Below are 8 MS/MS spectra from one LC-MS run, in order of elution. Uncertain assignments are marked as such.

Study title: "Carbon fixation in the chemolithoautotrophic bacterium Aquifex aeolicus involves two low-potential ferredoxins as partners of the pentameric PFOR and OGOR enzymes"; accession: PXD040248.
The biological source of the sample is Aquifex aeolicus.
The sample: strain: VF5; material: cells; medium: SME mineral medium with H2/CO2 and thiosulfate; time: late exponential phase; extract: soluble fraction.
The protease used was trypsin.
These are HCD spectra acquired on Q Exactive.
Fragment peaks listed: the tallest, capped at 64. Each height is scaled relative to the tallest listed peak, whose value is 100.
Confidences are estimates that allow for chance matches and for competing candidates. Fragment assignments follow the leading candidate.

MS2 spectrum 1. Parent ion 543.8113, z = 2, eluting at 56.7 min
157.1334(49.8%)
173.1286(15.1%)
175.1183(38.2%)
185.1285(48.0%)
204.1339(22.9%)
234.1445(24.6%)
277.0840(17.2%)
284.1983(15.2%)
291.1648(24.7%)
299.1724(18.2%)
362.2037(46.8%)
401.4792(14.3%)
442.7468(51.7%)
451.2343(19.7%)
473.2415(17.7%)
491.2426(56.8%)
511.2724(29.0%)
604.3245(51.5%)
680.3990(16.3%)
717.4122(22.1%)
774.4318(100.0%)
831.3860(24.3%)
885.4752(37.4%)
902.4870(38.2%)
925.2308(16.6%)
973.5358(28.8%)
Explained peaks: nothing assigned
Candidates: none found

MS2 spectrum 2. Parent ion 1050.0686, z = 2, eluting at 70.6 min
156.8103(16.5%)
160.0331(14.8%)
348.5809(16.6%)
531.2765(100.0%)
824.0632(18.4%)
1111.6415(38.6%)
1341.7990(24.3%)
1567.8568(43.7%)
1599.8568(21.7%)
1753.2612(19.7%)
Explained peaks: y5 = 531.2765; y11 = 1111.6415; b14 = 1567.8568
Candidates:
  LEEKEEKTPSGIIIPDTAK as its M+1 isotope [about even]

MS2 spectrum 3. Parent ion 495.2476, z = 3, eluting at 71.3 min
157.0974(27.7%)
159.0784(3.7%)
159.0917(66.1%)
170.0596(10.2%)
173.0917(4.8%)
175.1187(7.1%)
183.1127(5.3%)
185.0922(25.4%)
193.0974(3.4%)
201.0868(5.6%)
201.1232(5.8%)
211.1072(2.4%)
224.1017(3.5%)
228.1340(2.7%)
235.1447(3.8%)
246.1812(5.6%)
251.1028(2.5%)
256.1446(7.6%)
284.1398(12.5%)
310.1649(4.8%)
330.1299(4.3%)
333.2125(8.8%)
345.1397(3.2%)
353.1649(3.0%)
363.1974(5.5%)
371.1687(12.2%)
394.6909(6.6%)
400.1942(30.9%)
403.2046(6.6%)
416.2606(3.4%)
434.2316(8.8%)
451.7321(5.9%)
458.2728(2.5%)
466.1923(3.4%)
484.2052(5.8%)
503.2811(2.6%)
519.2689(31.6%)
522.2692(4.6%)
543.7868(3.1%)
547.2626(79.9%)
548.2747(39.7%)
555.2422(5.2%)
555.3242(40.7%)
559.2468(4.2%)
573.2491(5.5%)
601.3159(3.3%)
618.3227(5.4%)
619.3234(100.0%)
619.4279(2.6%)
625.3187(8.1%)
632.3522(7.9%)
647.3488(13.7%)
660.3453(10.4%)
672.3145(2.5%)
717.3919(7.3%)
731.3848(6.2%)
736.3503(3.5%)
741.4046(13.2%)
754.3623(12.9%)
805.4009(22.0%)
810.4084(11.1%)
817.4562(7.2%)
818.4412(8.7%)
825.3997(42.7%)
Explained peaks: y1 = 175.1187; a2 = 201.1232; b2-H2O = 211.1072; y3 = 363.1974; y4 = 434.2316; b5-H2O = 484.2052; y5 = 548.2747; b6-H2O = 555.2422; b6 = 573.2491; y6 = 647.3488; b7 = 672.3145; y7 = 810.4084
Candidates:
  EVDSAAVYVNASTR as its M+2 isotope [highly likely]
Modifications: none | Theoretical neutral mass: 1480.7158 Da | Bonds covered: 7 of 13

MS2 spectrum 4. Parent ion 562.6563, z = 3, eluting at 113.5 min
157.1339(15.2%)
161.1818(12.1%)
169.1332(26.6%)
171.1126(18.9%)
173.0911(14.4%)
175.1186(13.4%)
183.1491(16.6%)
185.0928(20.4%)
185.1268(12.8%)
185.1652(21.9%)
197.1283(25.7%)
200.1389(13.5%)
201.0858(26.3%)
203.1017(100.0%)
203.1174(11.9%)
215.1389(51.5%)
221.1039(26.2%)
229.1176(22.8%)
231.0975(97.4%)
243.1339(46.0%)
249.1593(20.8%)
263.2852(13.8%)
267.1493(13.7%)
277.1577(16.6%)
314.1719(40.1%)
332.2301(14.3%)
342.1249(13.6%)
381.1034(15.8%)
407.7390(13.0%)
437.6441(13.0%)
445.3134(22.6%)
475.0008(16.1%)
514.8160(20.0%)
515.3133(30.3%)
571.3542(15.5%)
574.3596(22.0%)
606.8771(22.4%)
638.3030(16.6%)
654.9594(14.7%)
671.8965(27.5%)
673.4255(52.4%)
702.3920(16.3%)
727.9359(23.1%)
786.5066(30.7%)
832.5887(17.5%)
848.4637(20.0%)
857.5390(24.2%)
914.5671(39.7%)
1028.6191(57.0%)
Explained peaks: internal AL-CO = 157.1339; internal LG = 171.1126; internal EA-CO = 173.0911; internal AL = 185.1268; internal EA = 201.0858; a2 = 203.1017; internal EI-CO = 215.1389; internal VE = 229.1176; b2 = 231.0975; internal EI = 243.1339; internal IEA = 314.1719; y3 = 332.2301; y4 = 445.3134; y10++ = 514.8160; y10++ isotope = 515.3133; y11++ = 571.3542; y5 = 574.3596; y12++ = 606.8771; y6 = 673.4255; y14++ = 727.9359; y7 = 786.5066; y8 = 857.5390; y9 = 914.5671; y10 = 1028.6191
Candidates:
  TEIEALNGAIVELGKK as its M+1 isotope [almost certain]
Modifications: none | Theoretical neutral mass: 1683.9407 Da | Bonds covered: 11 of 15

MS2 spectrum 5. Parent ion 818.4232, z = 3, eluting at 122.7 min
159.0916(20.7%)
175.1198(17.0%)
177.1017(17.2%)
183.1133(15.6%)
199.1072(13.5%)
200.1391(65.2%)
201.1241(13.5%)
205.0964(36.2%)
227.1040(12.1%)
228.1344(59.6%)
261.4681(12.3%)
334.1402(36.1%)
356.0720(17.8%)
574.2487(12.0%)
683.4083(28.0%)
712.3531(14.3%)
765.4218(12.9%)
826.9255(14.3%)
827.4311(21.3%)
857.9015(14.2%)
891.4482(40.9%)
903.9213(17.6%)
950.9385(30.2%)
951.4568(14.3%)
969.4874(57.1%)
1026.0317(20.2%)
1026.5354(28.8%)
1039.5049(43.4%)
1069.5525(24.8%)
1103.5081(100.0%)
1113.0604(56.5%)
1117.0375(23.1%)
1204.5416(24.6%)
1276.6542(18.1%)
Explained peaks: y1 = 175.1198; a2 = 200.1391; b2 = 228.1344; y15++ = 826.9255; y15++ isotope = 827.4311; y16++ = 891.4482; y18++ = 969.4874; y19++ = 1026.0317; y19++ isotope = 1026.5354; y20++ = 1069.5525; y21++ = 1113.0604
Candidates:
  NLSSLGVETYLC[Carbamidomethyl]GVVGKDEAGKR as its M+1 isotope [highly likely]
Modifications: carbamidomethylation on C12 | Theoretical neutral mass: 2451.2428 Da | Bonds covered: 7 of 22

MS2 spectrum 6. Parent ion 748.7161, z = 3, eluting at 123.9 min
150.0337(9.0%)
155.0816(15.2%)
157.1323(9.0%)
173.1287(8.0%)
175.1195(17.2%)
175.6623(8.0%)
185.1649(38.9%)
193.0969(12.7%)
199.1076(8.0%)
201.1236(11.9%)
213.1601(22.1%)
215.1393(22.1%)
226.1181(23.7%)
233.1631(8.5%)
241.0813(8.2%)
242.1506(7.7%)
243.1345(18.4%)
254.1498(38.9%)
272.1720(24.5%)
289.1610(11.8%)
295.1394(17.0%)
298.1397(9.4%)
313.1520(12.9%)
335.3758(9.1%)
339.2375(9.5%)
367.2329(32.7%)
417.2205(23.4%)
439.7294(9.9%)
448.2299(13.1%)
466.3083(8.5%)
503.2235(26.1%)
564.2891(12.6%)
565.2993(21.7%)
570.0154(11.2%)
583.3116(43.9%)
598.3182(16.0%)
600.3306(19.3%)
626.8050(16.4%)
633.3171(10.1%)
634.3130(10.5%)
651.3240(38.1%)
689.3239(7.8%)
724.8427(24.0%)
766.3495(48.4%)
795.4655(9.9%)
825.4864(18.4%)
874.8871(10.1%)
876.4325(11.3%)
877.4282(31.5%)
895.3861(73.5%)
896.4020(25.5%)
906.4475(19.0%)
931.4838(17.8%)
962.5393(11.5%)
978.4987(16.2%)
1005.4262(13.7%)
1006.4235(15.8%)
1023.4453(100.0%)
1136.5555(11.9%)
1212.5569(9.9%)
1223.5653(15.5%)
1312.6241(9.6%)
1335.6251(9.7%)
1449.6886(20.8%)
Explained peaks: internal PG = 155.0816; internal LS-CO = 173.1287; y1 = 175.1195; a2 = 185.1649; internal LS = 201.1236; b2 = 213.1601; internal PQ = 226.1181; internal IQ = 242.1506; internal PGV = 254.1498; y2 = 289.1610; internal PQS-H2O = 295.1394; internal PQS = 313.1520; a4 = 339.2375; b4 = 367.2329; y3 = 417.2205; b5 = 466.3083; y8-H2O++ = 503.2235; y4 = 564.2891; internal PGVLSE = 583.3116; y5-H2O = 633.3171; y5 = 651.3240; y12++ = 724.8427; y6 = 766.3495; b8 = 795.4655; y7 = 895.3861; y8-H2O = 1005.4262; y8-NH3 = 1006.4235; y8 = 1023.4453; y9 = 1136.5555; y10 = 1223.5653
Candidates:
  VLPGVLSEPQSIQEDSFQNR as its M+1 isotope [almost certain]
Modifications: none | Theoretical neutral mass: 2242.1230 Da | Bonds covered: 14 of 19

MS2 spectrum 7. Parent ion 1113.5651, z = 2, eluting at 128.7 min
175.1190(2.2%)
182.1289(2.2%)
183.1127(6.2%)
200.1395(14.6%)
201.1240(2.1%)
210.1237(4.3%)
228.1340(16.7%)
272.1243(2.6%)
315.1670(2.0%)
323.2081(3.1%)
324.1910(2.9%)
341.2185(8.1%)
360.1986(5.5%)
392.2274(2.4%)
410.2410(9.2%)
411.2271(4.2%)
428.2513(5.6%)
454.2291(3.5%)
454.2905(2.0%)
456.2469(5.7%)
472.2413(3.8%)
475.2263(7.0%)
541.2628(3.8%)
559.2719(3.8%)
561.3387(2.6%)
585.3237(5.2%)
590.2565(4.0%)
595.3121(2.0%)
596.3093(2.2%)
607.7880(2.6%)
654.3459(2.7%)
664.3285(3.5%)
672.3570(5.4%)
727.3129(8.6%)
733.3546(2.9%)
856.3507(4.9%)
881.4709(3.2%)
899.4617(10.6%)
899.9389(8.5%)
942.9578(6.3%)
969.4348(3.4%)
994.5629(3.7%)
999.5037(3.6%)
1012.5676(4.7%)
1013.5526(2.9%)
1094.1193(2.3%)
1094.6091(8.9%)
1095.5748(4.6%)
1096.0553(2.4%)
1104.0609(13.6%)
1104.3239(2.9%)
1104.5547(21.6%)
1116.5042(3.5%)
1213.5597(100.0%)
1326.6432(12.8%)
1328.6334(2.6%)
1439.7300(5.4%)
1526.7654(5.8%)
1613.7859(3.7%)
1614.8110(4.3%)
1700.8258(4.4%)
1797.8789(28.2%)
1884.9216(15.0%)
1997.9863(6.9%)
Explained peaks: y1 = 175.1190; internal IS-H2O = 183.1127; a2 = 200.1395; internal IS = 201.1240; b2-H2O = 210.1237; b2 = 228.1340; internal SPS = 272.1243; b3-H2O = 323.2081; b3-NH3 = 324.1910; b3 = 341.2185; y3 = 360.1986; b4-H2O = 410.2410; b4-NH3 = 411.2271; b4 = 428.2513; internal PSSSL = 472.2413; y4 = 475.2263; internal PSSSLI = 585.3237; y5 = 590.2565; b6-NH3 = 595.3121; y6 = 727.3129; y7 = 856.3507; b9-H2O = 881.4709; y17++ = 942.9578; y8 = 969.4348; b10-H2O = 994.5629; y18++ = 999.5037; b10 = 1012.5676; prec-H2O++ = 1104.0609; prec-NH3++ = 1104.5547; y9 = 1116.5042; y10 = 1213.5597; y11 = 1326.6432; y12 = 1439.7300; y13 = 1526.7654; y14 = 1613.7859; y15 = 1700.8258; y16 = 1797.8789; y17 = 1884.9216; y18 = 1997.9863
Candidates:
  QVISPSSSLIPFLEHDDANR as its M+1 isotope [almost certain]
Modifications: none | Theoretical neutral mass: 2224.1124 Da | Bonds covered: 17 of 19

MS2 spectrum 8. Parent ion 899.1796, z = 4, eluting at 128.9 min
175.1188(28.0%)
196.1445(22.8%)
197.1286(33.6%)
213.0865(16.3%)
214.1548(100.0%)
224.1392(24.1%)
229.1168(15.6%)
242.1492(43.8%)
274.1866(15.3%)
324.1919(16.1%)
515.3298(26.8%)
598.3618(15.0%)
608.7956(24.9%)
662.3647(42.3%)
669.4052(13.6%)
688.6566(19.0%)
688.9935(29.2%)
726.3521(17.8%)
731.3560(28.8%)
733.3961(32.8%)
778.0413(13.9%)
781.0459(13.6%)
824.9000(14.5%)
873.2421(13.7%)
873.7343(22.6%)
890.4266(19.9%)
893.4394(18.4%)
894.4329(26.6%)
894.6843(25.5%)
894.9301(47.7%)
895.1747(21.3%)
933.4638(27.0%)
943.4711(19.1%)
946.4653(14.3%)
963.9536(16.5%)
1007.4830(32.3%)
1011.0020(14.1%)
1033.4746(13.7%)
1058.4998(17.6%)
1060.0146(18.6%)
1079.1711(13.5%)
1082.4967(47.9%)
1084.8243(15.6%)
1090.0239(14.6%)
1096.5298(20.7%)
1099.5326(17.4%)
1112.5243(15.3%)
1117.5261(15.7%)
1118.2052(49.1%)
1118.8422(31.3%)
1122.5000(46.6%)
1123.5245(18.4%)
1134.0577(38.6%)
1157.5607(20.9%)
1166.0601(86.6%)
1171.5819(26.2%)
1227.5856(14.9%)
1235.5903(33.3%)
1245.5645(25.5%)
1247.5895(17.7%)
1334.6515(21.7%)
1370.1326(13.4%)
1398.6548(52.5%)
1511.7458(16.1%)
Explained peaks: y1 = 175.1188; internal PD = 213.0865; a2 = 214.1548; b2-H2O = 224.1392; internal VE = 229.1168; b2 = 242.1492; y2 = 274.1866; b3-NH3 = 324.1919; y4 = 515.3298; y5 = 662.3647; y6-CH4SO = 669.4052; y6 = 733.3961; y13++ = 824.9000; y7 = 893.4394; prec-H2O++++ = 894.4329; prec-NH3++++ = 894.6843; prec-NH3++++ isotope = 894.9301; prec-NH3++++ 2nd isotope = 895.1747; y8-CH4SO = 943.4711; b16-H2O++ = 963.9536; y8 = 1007.4830; y9-CH4SO = 1058.4998; y17++ = 1060.0146; b9-NH3 = 1082.4967; y26+++ = 1084.8243; b9 = 1099.5326; y18++ = 1117.5261; y9 = 1122.5000; y19-CH4SO++ = 1134.0577; y19-NH3++ = 1157.5607; y19++ = 1166.0601; y10-CH4SO = 1171.5819; b20-NH3++ = 1227.5856; y10 = 1235.5903; b10-NH3 = 1245.5645; y20++ = 1247.5895; y11-CH4SO = 1334.6515; y11 = 1398.6548; y12 = 1511.7458
Candidates:
  QIVEEEKENYPDVELEHLYIDNC[Carbamidomethyl]AM[Oxidation]QLVR as its M+1 isotope [almost certain]
Modifications: carbamidomethylation on C23 and oxidation on M25 | Theoretical neutral mass: 3591.6862 Da | Bonds covered: 18 of 28